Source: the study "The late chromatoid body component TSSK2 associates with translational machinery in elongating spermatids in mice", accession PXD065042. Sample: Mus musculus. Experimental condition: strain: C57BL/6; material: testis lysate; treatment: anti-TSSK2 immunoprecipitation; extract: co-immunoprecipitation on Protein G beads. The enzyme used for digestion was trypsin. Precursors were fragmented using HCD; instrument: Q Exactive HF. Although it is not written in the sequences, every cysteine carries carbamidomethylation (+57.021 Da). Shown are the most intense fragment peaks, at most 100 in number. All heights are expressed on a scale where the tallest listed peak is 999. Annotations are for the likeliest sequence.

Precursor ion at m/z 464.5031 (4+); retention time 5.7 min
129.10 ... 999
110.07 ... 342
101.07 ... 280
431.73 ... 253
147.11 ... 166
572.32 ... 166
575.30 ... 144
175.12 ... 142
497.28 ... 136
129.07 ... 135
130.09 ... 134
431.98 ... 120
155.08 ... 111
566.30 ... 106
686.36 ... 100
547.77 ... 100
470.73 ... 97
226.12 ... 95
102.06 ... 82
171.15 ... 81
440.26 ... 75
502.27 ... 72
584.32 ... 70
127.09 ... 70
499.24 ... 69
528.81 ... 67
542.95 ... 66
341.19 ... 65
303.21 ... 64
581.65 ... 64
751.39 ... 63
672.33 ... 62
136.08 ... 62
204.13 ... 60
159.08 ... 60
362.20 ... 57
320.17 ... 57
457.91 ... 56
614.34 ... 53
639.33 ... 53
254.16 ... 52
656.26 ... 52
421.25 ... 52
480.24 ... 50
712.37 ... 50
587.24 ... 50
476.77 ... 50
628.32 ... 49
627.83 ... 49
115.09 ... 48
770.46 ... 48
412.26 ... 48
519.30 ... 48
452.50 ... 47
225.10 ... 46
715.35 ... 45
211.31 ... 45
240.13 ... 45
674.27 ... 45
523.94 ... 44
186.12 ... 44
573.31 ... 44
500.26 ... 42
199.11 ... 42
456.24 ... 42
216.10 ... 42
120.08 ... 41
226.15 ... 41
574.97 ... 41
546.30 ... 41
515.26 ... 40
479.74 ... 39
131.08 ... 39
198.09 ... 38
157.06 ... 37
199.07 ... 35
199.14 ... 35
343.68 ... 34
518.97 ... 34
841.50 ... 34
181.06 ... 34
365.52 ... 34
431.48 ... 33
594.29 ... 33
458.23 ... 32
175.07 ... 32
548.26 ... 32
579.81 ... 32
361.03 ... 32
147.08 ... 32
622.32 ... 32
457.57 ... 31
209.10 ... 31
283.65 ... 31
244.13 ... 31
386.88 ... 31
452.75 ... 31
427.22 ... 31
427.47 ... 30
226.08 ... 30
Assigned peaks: 129.10 = y1-H2O; 101.07 = imm. Q; 147.11 = y1; 572.32 = y11++; 497.28 = b5; 130.09 = y1-NH3; 566.30 = b6-H2O; 440.26 = b4; 584.32 = b6; 499.24 = b10-NH3++; 528.81 = y10++; 341.19 = b3; 254.16 = b2; 421.25 = y8++; 712.37 = b7; 476.77 = y9-NH3++; 627.83 = y12-NH3++; 770.46 = y7; 226.15 = y2-H2O; 841.50 = y8; 283.65 = b6-H2O++
Peptide call: RPSVGSQSSQAGQGKRPK (prob. 99%)
Modified residues: none
Elemental formula: C75H131N29O26
Monoisotopic mass: 1853.9820 Da
Precursor mass error: +0.7 ppm
Cleavages seen: 10 of 17
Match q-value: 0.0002
Protein's organism: Mus musculus
Observed mass: 1853.983 Da